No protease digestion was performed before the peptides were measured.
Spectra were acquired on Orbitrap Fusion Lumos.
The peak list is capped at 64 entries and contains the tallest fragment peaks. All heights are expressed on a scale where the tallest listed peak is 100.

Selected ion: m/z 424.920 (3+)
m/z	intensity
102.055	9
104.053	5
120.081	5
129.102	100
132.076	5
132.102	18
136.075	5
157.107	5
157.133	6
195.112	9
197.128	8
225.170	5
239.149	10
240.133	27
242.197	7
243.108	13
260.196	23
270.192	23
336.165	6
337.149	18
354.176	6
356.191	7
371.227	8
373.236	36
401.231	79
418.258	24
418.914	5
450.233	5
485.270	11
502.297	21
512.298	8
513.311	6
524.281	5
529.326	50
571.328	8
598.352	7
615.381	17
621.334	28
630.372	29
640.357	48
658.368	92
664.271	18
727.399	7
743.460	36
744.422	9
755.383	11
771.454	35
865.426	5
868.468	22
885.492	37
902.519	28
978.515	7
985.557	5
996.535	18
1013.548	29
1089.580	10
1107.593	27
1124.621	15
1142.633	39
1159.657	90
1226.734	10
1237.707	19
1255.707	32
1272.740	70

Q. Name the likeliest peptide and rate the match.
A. RLMKELNQKL
Estimated probability: 99%

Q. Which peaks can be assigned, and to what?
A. 102.055 = imm(E), 104.053 = imm(M), 132.102 = y1, 242.197 = a2, 243.108 = internal NQ, 260.196 = y2, 270.192 = b2, 356.191 = internal LNQ, 371.227 = y3-NH3, 373.236 = a3, 401.231 = b3, 418.914 = prec-H2O^3, 485.270 = y4-NH3, 502.297 = y4, 512.298 = b4-NH3, 529.326 = b4, 571.328 = b9^2, 598.352 = y5-NH3, 615.381 = y5, 630.372 = a5, 640.357 = b5-H2O, 658.368 = b5, 727.399 = y6-NH3, 743.460 = a6, 744.422 = y6, 771.454 = b6, 868.468 = b7-NH3, 885.492 = b7, 985.557 = a8, 996.535 = b8-NH3, 1013.548 = b8, 1124.621 = b9-NH3, 1272.740 = prec

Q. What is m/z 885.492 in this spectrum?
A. Ion b7 is the peak at m/z 885.492: the first 7 residues (RLMKELN), charge 1+.